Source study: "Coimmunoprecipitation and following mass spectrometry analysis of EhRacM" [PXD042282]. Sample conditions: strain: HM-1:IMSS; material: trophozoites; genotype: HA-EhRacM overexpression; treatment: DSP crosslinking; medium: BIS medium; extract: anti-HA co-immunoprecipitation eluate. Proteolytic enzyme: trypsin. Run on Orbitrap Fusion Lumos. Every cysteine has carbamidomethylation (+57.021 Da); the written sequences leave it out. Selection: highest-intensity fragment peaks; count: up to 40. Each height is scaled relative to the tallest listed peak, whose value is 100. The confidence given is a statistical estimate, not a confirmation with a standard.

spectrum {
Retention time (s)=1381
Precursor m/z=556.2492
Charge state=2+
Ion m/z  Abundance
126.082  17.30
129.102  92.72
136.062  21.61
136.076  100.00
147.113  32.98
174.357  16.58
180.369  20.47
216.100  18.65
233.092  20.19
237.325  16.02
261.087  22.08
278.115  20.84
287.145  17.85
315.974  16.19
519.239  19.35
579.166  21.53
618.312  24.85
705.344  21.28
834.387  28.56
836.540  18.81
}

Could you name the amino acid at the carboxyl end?
The residue is lysine (K).

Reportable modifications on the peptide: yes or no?
None to report.

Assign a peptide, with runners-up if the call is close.
YNESVNEEK, near certain, 99%

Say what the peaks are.
129.10 (y1-H2O); 136.08 (Y immonium); 147.11 (y1); 261.09 (b2-NH3); 278.12 (b2); 519.24 (y4); 618.31 (y5); 705.34 (y6); 834.39 (y7)